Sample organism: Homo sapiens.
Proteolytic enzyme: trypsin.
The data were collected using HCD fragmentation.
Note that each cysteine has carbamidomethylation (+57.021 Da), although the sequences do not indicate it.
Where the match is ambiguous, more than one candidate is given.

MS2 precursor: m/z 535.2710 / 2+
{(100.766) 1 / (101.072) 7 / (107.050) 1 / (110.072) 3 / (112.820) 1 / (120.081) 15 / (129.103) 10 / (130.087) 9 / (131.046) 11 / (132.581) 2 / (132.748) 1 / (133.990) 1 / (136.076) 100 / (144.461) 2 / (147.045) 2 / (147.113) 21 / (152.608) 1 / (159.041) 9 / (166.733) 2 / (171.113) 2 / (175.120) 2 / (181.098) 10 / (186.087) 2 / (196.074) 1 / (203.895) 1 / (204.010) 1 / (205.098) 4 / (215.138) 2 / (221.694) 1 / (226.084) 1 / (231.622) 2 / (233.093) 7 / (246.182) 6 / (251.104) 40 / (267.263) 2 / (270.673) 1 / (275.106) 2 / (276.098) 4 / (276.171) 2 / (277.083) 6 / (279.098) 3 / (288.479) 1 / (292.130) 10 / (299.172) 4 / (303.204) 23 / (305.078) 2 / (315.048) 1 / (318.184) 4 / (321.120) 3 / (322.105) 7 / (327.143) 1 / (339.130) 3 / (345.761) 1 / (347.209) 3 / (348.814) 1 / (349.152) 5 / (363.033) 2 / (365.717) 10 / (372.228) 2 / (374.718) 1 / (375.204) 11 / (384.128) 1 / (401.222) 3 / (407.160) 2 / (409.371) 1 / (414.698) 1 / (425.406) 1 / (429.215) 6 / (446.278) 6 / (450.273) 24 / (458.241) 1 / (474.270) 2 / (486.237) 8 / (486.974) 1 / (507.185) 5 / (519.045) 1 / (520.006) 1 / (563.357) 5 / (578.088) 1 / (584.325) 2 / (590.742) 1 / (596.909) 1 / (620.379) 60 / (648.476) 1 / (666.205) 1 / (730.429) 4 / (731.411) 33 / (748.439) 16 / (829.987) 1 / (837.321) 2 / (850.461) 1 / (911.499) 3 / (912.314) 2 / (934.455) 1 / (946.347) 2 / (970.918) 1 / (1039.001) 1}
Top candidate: [Carbamyl]-DYQGLFGVK - 99%
Formula: C49H72N12O15; Mass error: +3.2 ppm; Organism: Homo sapiens
Assignments:
- y1, 147.113
- y2, 246.182
- y3, 303.204
- y4, 450.273
- y5, 563.357
- y6, 620.379
- y7, 748.439
- y7^2, 374.718
- y8, 911.499
- b1, 159.041
- b2, 322.105
- b4, 507.185
- y1-H2O, 129.103
- y1-NH3, 130.087
- y7-NH3, 731.411
- a1, 131.046
- int GL, 171.113
- int QG, 186.087
- int FG, 205.098
- int YQ, 292.130
- int QGL, 299.172
- int GLF, 318.184
- int YQG, 349.152
- int GLFG, 375.204
- immonium Q, 101.072
- immonium F, 120.081
- immonium Y, 136.076